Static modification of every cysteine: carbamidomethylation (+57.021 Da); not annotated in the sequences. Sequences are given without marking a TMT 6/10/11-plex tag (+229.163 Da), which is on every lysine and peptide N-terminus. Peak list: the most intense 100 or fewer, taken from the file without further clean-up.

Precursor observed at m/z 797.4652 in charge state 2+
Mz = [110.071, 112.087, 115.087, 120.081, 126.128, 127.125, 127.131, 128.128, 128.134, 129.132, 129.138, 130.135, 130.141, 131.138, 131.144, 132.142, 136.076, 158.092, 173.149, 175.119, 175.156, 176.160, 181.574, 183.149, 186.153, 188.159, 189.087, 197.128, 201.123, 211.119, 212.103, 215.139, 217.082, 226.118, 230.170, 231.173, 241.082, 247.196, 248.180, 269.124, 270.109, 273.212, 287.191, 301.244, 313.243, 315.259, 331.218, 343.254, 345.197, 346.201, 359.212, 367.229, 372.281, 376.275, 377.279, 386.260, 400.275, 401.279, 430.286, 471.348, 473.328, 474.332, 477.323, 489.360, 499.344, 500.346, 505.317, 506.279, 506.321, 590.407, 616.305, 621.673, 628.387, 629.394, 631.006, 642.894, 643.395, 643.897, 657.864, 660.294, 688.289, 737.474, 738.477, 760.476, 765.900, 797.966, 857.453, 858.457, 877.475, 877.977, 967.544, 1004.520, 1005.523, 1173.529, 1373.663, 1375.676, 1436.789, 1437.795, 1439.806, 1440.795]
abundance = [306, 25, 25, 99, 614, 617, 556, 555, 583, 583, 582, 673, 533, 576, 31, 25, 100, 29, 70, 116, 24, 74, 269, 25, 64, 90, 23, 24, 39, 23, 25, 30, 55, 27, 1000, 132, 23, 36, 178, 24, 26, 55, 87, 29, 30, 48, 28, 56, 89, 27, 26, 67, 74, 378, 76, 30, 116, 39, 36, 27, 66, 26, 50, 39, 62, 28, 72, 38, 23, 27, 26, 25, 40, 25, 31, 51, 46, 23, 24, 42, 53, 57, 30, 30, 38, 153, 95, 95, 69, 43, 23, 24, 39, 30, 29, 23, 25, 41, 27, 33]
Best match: GLVENDFLTK (99%)
Mods: only the fixed ones; Formula: C67[13C]8H122N14[15N]2O21; Monoisotopic mass: 1592.9180 Da; Precursor error: -1.3 ppm; Bond coverage: 8 of 9; From protein: Myotubularin-related protein 13 (Sbf2, E9PXF8); Position in protein: 397-406; Taxon: Mus musculus; Observed mass: 1592.916 Da; Order not shown by the fragments: N5-D6
Fragment ions: 120.081 Imm-F, 126.128 reporter ion, 127.125 reporter ion, 127.131 reporter ion, 128.128 reporter ion, 128.134 reporter ion, 129.132 reporter ion, 129.138 reporter ion, 130.135 reporter ion, 130.141 reporter ion, 131.138 reporter ion, 131.144 reporter ion, 132.142 reporter ion M+1, 230.170 tag ion, 231.173 tag ion M+1, 287.191 b_1, 372.281 a_2, 376.275 y_1, 377.279 y_1 M+1, 400.275 b_2, 401.279 b_2 M+1, 471.348 a_3, 477.323 y_2, 499.344 b_3, 500.346 b_3 M+1, 590.407 y_3, 628.387 b_4, 629.394 b_4 M+1, 737.474 y_4, 738.477 y_4 M+1, 857.453 b_6, 858.457 b_6 M+1, 1004.520 b_7

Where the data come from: In terms of species, the sample is from Mus musculus. Experimental condition: strain: C57BL/6J background; material: hippocampus; time: postnatal day 20; extract: total proteome (phospho-enrichment flow-through), high-pH reversed-phase fraction; tmt mix: 5 control and 5 Ndr1/2 double knockout hippocampi; fraction: high-pH fraction 4. Digestion enzyme: trypsin. MS/MS on Orbitrap Eclipse, fragmentation by HCD.